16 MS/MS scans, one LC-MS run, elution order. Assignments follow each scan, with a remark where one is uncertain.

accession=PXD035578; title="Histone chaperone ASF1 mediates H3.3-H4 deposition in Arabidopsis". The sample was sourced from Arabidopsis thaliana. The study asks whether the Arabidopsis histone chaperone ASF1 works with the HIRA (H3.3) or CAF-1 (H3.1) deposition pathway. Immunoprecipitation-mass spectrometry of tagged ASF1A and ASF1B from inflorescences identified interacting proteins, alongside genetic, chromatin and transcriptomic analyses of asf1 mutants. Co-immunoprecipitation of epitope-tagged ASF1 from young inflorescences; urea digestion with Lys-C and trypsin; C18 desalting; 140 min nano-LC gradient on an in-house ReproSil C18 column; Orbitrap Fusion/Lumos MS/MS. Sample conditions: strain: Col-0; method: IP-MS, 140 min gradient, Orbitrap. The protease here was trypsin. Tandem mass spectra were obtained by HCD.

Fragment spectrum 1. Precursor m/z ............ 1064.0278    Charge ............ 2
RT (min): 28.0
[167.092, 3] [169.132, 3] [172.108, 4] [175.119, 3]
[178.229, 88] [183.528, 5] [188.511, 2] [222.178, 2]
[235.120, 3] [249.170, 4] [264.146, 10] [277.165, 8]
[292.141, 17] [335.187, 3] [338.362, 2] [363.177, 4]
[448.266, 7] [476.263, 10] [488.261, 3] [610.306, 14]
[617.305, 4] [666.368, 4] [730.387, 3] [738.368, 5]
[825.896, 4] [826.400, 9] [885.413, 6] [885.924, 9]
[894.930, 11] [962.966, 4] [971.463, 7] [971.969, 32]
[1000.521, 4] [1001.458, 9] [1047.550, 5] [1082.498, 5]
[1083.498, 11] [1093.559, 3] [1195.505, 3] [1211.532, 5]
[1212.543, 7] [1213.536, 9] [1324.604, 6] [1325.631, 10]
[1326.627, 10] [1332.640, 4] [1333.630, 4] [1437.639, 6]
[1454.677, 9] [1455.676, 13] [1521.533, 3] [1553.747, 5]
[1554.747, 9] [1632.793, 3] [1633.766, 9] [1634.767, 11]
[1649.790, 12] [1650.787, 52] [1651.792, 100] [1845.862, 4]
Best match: IAPGHPVEIETNEQPHSNR as its M+2 isotope [55%]; else IAPGHPVEIETN[+0.9840]EQPHSNR as its M+1 isotope [30%]
Deamidation and a 13C precursor both add about 1 Da.
Fragment ions, assuming the first:
175.119: y1+
448.266: a5+
476.263: b5+
610.306: y5+
738.368: y6+
885.413: y15-NH3++
1082.498: y9+
1083.498: y9+ iso1
1211.532: y10+
1212.543: y10+ iso1
1213.536: y10+ iso2
1649.790: y14+
1650.787: y14+ iso1
1651.792: y14+ iso2

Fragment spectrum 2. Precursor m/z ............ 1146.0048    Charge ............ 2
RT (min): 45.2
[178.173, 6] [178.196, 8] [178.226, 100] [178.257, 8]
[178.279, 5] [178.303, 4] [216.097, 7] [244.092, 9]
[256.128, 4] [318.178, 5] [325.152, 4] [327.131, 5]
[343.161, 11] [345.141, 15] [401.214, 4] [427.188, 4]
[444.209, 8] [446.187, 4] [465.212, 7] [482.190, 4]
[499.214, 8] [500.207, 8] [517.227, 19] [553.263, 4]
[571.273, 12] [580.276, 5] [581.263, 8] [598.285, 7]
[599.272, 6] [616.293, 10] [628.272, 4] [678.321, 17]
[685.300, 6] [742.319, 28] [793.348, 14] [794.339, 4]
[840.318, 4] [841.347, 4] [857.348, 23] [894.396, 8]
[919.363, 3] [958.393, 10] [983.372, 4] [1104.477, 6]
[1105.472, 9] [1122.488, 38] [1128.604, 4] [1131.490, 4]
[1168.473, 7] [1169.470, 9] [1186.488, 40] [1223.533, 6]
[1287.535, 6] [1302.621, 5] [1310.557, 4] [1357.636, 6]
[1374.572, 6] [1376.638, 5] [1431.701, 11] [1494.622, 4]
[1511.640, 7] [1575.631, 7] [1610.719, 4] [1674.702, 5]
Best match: ATTNEVVSNSTPMTN[+0.9840]GGYM[+15.9949]NGK as its M+1 isotope [90%]
Backbone bonds with an ion: 13 of 21
Fragment ions:
256.128: b3-H2O+
318.178: y3+
325.152: internal NEV-H2O
327.131: internal TNE-H2O
343.161: internal NEV
345.141: internal TNE
401.214: y4-CH4SO+
444.209: internal TNEV
446.187: internal TTNE
465.212: y4+
499.214: b5-H2O+
517.227: b5+
598.285: b6-H2O+
599.272: b6-NH3+
616.293: b6+
628.272: y5+
678.321: y7-CH4SO+
685.300: y6+
742.319: y7+
793.348: y8-CH4SO+
840.318: y8-NH3+
857.348: y8+
894.396: y9-CH4SO+
958.393: y9+
1122.488: y11-CH4SO+
1168.473: y11-H2O+
1169.470: y11-NH3+
1186.488: y11+
1223.533: y12-CH4SO+
1287.535: y12+
1374.572: y13+
1511.640: y15-CH4SO+
1575.631: y15+
1610.719: y16-CH4SO+
1674.702: y16+

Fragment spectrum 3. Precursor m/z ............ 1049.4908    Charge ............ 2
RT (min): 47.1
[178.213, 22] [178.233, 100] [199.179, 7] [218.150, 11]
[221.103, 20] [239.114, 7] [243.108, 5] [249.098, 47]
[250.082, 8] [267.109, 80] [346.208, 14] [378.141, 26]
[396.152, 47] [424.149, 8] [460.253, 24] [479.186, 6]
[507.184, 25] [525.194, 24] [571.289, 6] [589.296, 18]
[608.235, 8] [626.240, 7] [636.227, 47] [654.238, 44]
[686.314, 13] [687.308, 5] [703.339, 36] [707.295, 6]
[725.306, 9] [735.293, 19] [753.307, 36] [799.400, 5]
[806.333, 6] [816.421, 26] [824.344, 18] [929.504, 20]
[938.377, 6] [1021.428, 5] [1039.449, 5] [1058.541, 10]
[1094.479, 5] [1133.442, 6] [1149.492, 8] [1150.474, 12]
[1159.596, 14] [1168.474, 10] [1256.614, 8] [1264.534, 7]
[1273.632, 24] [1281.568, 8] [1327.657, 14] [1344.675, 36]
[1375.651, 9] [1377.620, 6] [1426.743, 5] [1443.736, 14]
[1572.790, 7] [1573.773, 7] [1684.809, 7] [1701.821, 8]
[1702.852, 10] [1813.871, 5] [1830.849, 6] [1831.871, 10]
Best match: EHEEEVANTELLNENGAAK as its M+1 isotope [99%]
Backbone bonds with an ion: 15 of 18
Fragment ions:
218.150: y2+
239.114: a2+
243.108: internal NGA
249.098: b2-H2O+
267.109: b2+
346.208: y4+
378.141: b3-H2O+
396.152: b3+
460.253: y5+
507.184: b4-H2O+
525.194: b4+
571.289: y6-H2O+
589.296: y6+
626.240: a5+
636.227: b5-H2O+
654.238: b5+
686.314: y7-NH3+
703.339: y7+
725.306: a6+
735.293: b6-H2O+
753.307: b6+
799.400: y8-NH3+
806.333: b7-H2O+
816.421: y8+
824.344: b7+
929.504: y9+
938.377: b8+
1021.428: b9-H2O+
1058.541: y10+
1150.474: b10-H2O+
1159.596: y11+
1168.474: b10+
1256.614: y12-NH3+
1264.534: b11-NH3+
1273.632: y12+
1281.568: b11+
1327.657: y13-NH3+
1344.675: y13+
1377.620: b12-NH3+
1443.736: y14+
1572.790: y15+
1684.809: y16-NH3+
1701.821: y16+

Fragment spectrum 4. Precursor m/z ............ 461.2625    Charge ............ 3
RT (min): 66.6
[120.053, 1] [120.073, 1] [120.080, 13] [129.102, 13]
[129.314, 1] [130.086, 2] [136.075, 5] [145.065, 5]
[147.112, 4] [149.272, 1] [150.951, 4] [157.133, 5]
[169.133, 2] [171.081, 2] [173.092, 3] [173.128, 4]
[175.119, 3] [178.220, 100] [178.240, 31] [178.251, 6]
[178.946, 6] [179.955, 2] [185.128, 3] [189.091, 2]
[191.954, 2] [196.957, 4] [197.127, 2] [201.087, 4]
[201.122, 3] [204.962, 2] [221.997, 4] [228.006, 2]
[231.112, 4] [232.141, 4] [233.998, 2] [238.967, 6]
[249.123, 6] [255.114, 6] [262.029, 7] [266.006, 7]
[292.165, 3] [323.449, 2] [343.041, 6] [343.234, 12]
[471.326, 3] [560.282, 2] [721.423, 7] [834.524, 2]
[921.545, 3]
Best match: LAEFSISYKPVK [95%]
Backbone bonds with an ion: 6 of 11
Cleavage: one end was not made by the enzyme
Fragment ions:
120.080: F immonium
129.102: y1-H2O+
130.086: y1-NH3+
136.075: Y immonium
147.112: y1+
157.133: a2+
185.128: b2+
343.234: y3+
471.326: y4+
560.282: b10-NH3++
721.423: y6+
921.545: y8+

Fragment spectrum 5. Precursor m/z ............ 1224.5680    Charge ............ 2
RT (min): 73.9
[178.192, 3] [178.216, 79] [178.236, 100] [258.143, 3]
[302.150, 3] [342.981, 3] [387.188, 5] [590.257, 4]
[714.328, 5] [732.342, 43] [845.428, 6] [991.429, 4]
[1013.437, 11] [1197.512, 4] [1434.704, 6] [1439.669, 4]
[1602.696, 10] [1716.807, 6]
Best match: LPGHDESYNPSLEYIPTEEEK as its M+1 isotope [90%]
Backbone bonds with an ion: 4 of 20
Fragment ions:
258.143: y2-H2O+
387.188: y3-H2O+
590.257: b11-H2O++
714.328: y6-H2O+
732.342: y6+
845.428: y7+
1013.437: b9+
1197.512: b11+
1434.704: y12+
1602.696: b14+

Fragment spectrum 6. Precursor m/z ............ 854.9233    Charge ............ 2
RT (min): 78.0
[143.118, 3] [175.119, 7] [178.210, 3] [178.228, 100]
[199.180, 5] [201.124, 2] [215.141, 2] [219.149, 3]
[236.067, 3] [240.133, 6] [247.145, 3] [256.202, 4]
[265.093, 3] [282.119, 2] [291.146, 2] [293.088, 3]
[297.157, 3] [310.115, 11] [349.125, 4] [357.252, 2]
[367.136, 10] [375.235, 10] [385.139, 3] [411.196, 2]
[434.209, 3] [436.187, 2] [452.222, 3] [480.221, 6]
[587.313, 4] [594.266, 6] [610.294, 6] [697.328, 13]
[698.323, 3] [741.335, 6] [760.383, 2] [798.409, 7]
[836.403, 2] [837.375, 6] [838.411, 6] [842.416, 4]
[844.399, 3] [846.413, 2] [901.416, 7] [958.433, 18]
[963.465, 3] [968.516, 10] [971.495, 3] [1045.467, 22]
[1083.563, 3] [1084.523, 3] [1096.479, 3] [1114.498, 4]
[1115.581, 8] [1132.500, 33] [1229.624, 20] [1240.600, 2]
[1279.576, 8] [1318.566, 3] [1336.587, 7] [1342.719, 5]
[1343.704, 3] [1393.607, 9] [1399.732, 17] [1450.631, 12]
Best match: [+57.0215]-DHGINFIGPNPDSIR [45%]; else DH[+57.0215]GINFIGPNPDSIR [30%]
Too few site-determining ions to place the modification firmly.
Fragment ions, assuming the first:
175.119: y1+
282.119: a2+
310.115: b2+
349.125: b3-H2O+
367.136: b3+
375.235: y3+
452.222: a4+
480.221: b4+
587.313: y5+
594.266: b5+
610.294: b11++
741.335: b6+
760.383: y14-NH3++
798.409: y7+
836.403: b7-H2O+
838.411: y8-NH3+
846.413: parent-NH3++
968.516: y9+
1115.581: y10+
1229.624: y11+
1342.719: y12+
1399.732: y13+

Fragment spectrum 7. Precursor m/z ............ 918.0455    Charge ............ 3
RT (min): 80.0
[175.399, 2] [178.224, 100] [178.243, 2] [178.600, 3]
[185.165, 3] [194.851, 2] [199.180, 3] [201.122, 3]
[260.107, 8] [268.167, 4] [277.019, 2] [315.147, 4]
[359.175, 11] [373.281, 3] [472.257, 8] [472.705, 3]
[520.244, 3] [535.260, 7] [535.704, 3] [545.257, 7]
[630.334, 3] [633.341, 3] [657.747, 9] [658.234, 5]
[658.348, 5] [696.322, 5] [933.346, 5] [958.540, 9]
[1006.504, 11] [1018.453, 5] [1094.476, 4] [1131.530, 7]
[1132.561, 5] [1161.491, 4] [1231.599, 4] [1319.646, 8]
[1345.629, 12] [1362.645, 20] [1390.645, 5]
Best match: SC[+57.0215]SHEFNAHEDYISGMTFASDSMK as its M+1 isotope [60%]
Fragment ions:
535.704: b9++
657.747: b11++
933.346: b8+
1161.491: y11+

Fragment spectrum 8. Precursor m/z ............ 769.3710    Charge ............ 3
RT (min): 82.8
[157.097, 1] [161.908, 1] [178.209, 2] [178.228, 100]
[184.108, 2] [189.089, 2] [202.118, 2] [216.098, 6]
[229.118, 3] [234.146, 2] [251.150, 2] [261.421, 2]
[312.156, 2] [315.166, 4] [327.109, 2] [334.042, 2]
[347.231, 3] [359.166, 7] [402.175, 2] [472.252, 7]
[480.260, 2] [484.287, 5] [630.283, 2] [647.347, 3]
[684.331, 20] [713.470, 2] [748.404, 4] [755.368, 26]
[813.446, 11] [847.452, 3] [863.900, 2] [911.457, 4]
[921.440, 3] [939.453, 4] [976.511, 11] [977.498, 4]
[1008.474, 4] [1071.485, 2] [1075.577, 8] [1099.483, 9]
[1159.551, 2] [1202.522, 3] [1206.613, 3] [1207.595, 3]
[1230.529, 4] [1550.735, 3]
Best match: RSDIPDAPSC[+57.0215]MVEVTYHLSK as its M+1 isotope [99%]
Backbone bonds with an ion: 13 of 19
Fragment ions:
229.118: internal DI
234.146: y2+
251.150: internal HL
347.231: y3+
359.166: b3+
402.175: internal TYH
472.252: b4+
484.287: y4+
647.347: y5+
684.331: b6+
748.404: y6+
755.368: b7+
911.457: a9+
921.440: b9-H2O+
939.453: b9+
976.511: y8+
1071.485: b19-NH3++
1075.577: y9+
1099.483: b10+
1202.522: a11+
1206.613: y10+
1230.529: b11+
1550.735: y13+

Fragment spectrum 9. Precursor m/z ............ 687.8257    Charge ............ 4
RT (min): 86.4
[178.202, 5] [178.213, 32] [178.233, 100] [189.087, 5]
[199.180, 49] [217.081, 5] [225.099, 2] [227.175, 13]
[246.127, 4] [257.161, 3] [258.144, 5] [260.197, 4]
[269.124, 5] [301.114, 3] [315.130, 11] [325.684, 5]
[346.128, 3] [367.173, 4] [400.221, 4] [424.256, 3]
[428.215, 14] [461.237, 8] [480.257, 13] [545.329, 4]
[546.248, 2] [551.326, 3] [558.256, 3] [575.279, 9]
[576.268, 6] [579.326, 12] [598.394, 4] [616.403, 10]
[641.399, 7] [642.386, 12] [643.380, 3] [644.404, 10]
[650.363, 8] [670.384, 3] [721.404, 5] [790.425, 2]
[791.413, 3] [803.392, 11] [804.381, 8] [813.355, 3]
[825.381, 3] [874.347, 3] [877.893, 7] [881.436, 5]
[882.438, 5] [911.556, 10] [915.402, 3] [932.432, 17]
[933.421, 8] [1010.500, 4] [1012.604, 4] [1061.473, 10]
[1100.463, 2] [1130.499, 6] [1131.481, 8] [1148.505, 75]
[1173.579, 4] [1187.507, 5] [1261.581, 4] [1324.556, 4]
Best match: HSAALVAAC[+57.0215]ISTIEHSTWNES[+27.9949]NHGK [30%]
Fragment ions:
225.099: b2+
325.684: b7++
367.173: b4+
480.257: b5+
579.326: b6+
650.363: b7+
721.404: b8+
813.355: y7+
825.381: y14-H2O++
877.893: y15++
881.436: b9+
882.438: b9+ iso1
1100.463: y9+
1187.507: y10+
1324.556: y11+

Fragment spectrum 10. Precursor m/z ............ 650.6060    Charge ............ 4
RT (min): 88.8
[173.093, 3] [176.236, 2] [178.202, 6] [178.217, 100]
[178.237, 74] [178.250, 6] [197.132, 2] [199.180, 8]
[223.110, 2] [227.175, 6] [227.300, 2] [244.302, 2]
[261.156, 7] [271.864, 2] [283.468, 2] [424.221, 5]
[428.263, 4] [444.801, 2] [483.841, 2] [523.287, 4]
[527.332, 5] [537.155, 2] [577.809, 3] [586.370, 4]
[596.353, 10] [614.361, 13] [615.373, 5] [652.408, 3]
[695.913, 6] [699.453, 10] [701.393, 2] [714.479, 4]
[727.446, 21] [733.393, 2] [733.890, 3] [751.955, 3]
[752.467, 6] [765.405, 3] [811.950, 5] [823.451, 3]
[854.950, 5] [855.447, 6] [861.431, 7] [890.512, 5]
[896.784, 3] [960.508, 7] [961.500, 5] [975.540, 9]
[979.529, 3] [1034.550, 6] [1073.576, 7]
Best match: RLTGVSLYSGVGM[+15.9949]GTKPLELVYNK as its M+1 isotope [99%]
Backbone bonds with an ion: 12 of 23
Fragment ions:
261.156: y2+
424.221: y3+
428.263: b4+
523.287: y4+
527.332: b5+
586.370: a6+
596.353: b6-H2O+
614.361: b6+
699.453: a7+
701.393: y13-CH4SO++
727.446: b7+
733.393: y13++
733.890: y13++ iso1
765.405: y6+
854.950: y16++
855.447: y16++ iso1
890.512: b8+
960.508: b9-NH3+
975.540: y8+
1034.550: b10+

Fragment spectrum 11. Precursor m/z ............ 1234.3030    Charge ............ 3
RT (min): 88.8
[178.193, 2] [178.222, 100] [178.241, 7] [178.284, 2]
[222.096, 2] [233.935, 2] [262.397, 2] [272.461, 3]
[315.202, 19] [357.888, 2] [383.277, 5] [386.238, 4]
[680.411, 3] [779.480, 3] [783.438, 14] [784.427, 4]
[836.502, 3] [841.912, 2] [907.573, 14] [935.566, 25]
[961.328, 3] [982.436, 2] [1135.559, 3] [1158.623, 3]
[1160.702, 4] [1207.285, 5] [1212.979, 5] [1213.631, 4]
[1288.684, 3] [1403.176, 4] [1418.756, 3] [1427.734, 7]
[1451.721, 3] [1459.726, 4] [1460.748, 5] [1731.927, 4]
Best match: RIIPEAVGVPQQENNIM[+15.9949]INGESHN[+0.9840]FLPASAAAPAK [50%]; else RIIPEAVGVPQQENNIM[+15.9949]IN[+0.9840]GESHNFLPASAAAPAK [25%]; else RIIPEAVGVPQQENNIM[+15.9949]INGESHNFLPASAAAPAK as its M+1 isotope [10%]
Deamidation and a 13C precursor both add about 1 Da.
Fragment ions, assuming the first:
315.202: y3+
383.277: b3+
386.238: y4+
680.411: b6+
779.480: b7+
783.438: y9+
836.502: b8+
841.912: y17++
907.573: a9+
935.566: b9+
1158.623: y12+
1403.176: b25++
1459.726: b26++

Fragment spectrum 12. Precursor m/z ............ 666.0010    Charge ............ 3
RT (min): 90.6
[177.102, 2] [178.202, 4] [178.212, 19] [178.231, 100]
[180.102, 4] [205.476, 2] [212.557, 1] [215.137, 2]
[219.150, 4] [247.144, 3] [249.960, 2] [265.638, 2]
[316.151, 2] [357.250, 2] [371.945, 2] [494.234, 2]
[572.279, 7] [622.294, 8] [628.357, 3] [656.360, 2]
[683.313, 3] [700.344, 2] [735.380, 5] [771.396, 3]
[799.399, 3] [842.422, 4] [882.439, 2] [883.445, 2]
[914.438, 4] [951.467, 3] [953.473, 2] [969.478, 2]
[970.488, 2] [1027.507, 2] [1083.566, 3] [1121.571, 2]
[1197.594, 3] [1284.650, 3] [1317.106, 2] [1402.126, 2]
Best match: [+57.0215]-HEGLQIFSIDVQPNGER [55%]; else H[+57.0215]EGLQIFSIDVQPNGER [15%]
Too few site-determining ions to place the modification firmly.
Fragment ions, assuming the first:
316.151: internal SID
494.234: b4+
572.279: y5+
622.294: b5+
683.313: y6-NH3+
700.344: y6+
735.380: b6+
799.399: y7+
882.439: b7+
883.445: b7+ iso1
914.438: y8+
951.467: b8-H2O+
969.478: b8+
970.488: b8+ iso1
1027.507: y9+
1197.594: b10+

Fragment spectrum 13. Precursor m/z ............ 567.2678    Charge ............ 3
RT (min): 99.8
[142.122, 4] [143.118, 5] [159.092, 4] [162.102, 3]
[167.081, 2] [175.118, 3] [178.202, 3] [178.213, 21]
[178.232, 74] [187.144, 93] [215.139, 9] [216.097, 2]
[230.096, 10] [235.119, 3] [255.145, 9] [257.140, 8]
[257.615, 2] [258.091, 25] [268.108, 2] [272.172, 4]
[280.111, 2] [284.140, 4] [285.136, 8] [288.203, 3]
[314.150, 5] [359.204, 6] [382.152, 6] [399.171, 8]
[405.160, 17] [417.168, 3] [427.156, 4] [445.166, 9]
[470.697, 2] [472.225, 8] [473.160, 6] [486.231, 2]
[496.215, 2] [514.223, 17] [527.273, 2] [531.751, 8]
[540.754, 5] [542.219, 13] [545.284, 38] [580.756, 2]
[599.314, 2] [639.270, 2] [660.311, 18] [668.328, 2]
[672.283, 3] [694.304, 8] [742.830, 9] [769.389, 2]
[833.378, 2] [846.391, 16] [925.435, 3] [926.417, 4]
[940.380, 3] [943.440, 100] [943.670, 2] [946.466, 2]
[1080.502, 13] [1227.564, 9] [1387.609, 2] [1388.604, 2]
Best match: TLPC[+57.0215]FHPWDWSPR as its M+1 isotope [99%]
Backbone bonds with an ion: 11 of 12
Fragment ions:
159.092: W immonium
175.118: y1+
187.144: a2+
215.139: b2+
230.096: internal PC[+57.0215]-CO
235.119: internal HP
255.145: y2-NH3+
257.140: internal FH-CO
258.091: internal PC[+57.0215]
272.172: y2+
284.140: internal PW
285.136: internal FH
359.204: y3+
405.160: internal PC[+57.0215]F
445.166: internal C[+57.0215]FH
472.225: b4+
527.273: y4-H2O+
531.751: y8-H2O++
540.754: y8++
542.219: internal PC[+57.0215]FH
545.284: y4+
639.270: internal PC[+57.0215]FHP
660.311: y5+
672.283: internal PWDWS
694.304: y10++
742.830: y11++
846.391: y6+
925.435: y7-H2O+
926.417: y7-NH3+
943.440: y7+
1080.502: y8+
1227.564: y9+
1387.609: y10+
1388.604: y10+ iso1

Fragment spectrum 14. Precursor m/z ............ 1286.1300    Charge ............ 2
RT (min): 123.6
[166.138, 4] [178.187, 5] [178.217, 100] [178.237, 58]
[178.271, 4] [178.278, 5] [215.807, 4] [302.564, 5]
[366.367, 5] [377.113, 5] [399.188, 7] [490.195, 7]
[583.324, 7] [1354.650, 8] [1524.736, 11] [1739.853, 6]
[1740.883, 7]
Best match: DTC[+57.0215]IVELSQGLDQDVSNLGEHIK as its M+1 isotope [90%]
Backbone bonds with an ion: 6 of 22
Fragment ions:
377.113: b3+
490.195: b4+
583.324: y5+
1354.650: y12+
1524.736: y14+
1739.853: y16+

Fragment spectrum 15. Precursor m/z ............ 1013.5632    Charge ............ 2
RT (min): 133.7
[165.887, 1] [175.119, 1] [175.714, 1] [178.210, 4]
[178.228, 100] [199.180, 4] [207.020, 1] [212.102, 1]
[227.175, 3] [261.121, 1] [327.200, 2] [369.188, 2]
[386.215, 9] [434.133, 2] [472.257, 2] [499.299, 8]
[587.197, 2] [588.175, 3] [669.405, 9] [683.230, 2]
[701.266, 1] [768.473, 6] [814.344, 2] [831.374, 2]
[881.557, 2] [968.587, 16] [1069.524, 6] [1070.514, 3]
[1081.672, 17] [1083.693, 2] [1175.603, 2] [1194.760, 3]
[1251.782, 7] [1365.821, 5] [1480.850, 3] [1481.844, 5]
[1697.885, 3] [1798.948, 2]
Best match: LITGC[+57.0215]DNGIISLVGILPNR as its M+1 isotope [99%]
Backbone bonds with an ion: 14 of 18
Fragment ions:
175.119: y1+
199.180: a2+
212.102: internal PN
227.175: b2+
369.188: y3-NH3+
386.215: y3+
434.133: internal TGC[+57.0215]D
499.299: y4+
669.405: y6+
768.473: y7+
814.344: b8-NH3+
831.374: b8+
881.557: y8+
968.587: y9+
1081.672: y10+
1194.760: y11+
1251.782: y12+
1365.821: y13+
1480.850: y14+
1481.844: y14+ iso1
1697.885: y16+
1798.948: y17+

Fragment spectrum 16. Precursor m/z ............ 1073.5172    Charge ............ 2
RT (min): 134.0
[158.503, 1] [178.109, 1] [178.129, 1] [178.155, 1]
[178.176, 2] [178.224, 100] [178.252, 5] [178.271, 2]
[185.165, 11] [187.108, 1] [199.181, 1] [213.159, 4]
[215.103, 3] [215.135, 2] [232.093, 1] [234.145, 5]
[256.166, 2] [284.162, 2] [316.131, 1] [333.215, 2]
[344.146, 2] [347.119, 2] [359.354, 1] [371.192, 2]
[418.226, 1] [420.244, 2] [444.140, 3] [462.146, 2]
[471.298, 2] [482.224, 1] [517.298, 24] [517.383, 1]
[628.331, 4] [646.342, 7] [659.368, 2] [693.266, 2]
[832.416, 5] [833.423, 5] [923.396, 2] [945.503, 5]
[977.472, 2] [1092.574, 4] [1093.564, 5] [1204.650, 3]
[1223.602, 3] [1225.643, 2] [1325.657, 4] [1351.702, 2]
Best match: LVSGSDDFTMFLWEPSVSK as its M+1 isotope [99%]
Backbone bonds with an ion: 10 of 18
Fragment ions:
185.165: a2+
213.159: b2+
232.093: internal SGS
234.145: y2+
284.162: internal PSV
333.215: y3+
347.119: internal SGSD
371.192: internal PSVS
420.244: y4+
517.298: y5+
628.331: y6-H2O+
646.342: y6+
832.416: y7+
833.423: y7+ iso1
945.503: y8+
1092.574: y9+
1223.602: y10+